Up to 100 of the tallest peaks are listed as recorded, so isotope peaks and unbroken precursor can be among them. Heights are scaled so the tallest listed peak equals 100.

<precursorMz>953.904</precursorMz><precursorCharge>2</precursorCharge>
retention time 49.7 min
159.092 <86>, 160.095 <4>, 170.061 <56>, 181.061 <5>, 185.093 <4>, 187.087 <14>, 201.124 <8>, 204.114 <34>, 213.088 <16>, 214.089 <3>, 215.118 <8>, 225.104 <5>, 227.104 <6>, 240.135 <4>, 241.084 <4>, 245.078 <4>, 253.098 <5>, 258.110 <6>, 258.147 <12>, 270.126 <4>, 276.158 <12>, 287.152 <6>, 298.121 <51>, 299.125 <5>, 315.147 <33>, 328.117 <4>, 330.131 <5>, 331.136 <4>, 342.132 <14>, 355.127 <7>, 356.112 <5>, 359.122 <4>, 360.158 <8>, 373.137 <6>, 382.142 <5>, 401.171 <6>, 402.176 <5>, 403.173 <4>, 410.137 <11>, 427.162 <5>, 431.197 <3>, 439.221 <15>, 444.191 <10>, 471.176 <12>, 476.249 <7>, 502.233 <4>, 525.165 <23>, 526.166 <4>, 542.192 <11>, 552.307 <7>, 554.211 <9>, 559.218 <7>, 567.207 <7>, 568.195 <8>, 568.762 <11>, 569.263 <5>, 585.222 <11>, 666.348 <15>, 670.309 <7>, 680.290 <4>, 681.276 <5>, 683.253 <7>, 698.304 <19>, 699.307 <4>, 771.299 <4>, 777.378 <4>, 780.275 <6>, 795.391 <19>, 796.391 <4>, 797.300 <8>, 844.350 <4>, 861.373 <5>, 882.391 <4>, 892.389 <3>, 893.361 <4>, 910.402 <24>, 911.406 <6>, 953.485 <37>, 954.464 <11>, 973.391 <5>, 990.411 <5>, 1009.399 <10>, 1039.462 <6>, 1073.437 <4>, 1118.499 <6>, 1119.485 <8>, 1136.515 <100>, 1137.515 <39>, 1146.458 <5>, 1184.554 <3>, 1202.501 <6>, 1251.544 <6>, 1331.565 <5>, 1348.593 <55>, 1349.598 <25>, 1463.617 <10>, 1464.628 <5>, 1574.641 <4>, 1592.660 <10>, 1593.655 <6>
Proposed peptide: WQEDPDPEDENLYEK (99%)
Formula: C83H115N19O33
Calculated monoisotopic mass: 1905.7905 Da
Bond coverage: 11 of 14
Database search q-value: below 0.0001
Source protein: NADH dehydrogenase [ubiquinone] 1 beta subcomplex subunit 11, mitochondrial (NDUFB11, A0A6J2EBM4)
Taxon: Zalophus californianus
Observed mass: 1905.793 Da
Stretches of unproven order: W1-Q2, E8-D9, E14-K15
Ions assigned:
- imm(W), 159.092
- imm(W) M+1, 160.095
- DP-CO internal, 185.093
- DP internal, 213.088
- PE internal, 227.104
- ED internal, 245.078
- QE internal, 258.110
- y2-H2O, 258.147
- y2, 276.158
- a2, 287.152
- b2-NH3, 298.121
- b2-NH3 M+1, 299.125
- b2, 315.147
- DPD internal, 328.117
- EDP internal, 342.132
- QED-H2O internal, 355.127
- DEN internal, 359.122
- QED internal, 373.137
- b3-NH3, 427.162
- y3, 439.221
- b3, 444.191
- PEDE internal, 471.176
- b4-NH3, 542.192
- y4, 552.307
- PDPED internal, 554.211
- b4, 559.218
- y9 2+, 568.762
- y9 2+ M+1, 569.263
- PEDEN internal, 585.222
- y5, 666.348
- PDPEDE internal, 683.253
- PEDENL internal, 698.304
- PEDENL internal M+1, 699.307
- b6, 771.299
- y6-H2O, 777.378
- y6, 795.391
- y6 M+1, 796.391
- y8, 1039.462
- y9-H2O, 1118.499
- y9-NH3, 1119.485
- y9, 1136.515
- y9 M+1, 1137.515
- y10, 1251.544
- y11-NH3, 1331.565
- y11, 1348.593
- y11 M+1, 1349.598
- y12, 1463.617
- y12 M+1, 1464.628
- y13, 1592.660
- y13 M+1, 1593.655

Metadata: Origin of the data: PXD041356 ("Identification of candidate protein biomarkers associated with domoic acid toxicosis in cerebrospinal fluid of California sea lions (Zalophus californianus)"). Sample species: Zalophus californianus. Sample details: material: cerebrospinal fluid; setting: stranded animals in rehabilitation, collected post-mortem. Proteolysis was carried out with trypsin. The peptides were measured on Orbitrap Fusion Lumos.